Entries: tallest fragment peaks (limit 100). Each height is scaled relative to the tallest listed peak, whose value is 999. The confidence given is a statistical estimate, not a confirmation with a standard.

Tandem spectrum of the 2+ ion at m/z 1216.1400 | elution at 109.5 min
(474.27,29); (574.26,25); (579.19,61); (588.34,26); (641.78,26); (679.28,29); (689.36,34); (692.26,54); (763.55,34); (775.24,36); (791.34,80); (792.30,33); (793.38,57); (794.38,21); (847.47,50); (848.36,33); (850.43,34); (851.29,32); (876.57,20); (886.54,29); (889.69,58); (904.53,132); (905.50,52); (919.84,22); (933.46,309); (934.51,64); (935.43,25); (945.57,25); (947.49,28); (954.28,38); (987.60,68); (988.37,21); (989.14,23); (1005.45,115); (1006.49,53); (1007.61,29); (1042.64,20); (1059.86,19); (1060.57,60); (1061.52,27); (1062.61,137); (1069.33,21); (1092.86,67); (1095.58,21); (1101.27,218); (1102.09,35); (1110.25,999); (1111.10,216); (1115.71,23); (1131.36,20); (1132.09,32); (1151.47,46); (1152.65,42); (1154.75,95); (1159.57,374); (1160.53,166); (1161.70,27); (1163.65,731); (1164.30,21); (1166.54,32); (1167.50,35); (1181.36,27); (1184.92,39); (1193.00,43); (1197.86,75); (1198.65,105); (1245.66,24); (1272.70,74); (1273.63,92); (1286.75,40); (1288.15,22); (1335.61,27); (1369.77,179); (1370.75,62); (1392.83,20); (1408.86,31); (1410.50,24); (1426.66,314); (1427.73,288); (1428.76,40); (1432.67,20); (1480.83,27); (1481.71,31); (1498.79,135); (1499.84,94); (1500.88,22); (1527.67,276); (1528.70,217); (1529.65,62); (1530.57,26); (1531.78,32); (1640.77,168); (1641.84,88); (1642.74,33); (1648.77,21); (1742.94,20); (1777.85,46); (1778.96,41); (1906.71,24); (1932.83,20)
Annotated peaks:
474.27	y(4)
588.34	y(5)
689.36	y(6)
791.34	b(7)
792.30	b(7) M+1
876.57	a(8)
886.54	b(8)-H2O
904.53	b(8)
905.50	b(8) M+1
933.46	y(8)
934.51	y(8) M+1
987.60	b(9)-H2O
1005.45	b(9)
1006.49	b(9) M+1
1062.61	y(9) or b(10)
1101.27	y(20)-H2O²⁺
1110.25	y(20)²⁺
1159.57	y(10) or b(11)
1369.77	b(13) or y(12)
1426.66	y(13)
1427.73	y(13) M+1
1480.83	b(14)-H2O
1481.71	b(14)-NH3
1498.79	b(14)
1499.84	b(14) M+1
1527.67	y(14)
1528.70	y(14) M+1
1640.77	y(15)
1641.84	y(15) M+1
1742.94	b(16)
1777.85	y(16)
1778.96	y(16) M+1
Best hit: VIPSQEHLTGPLPEPFTNGEIR
Probability correct: 99%
Calculated mass: 2430.2543 Da
Precursor error: +4.6 ppm
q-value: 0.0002
Neutral mass: 2430.265 Da

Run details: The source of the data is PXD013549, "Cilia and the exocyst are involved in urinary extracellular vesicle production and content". Sample species: Canis lupus familiaris. The sample: strain: MDCK; material: extracellular vesicles from conditioned medium; medium: MEM with 5% exosome-depleted FBS; extract: ultracentrifugation pellet, tryptic digest. The protease used was trypsin. The spectra were recorded on LTQ Orbitrap Elite. Low-resolution MS/MS; allow 0.5 m/z on fragment masses.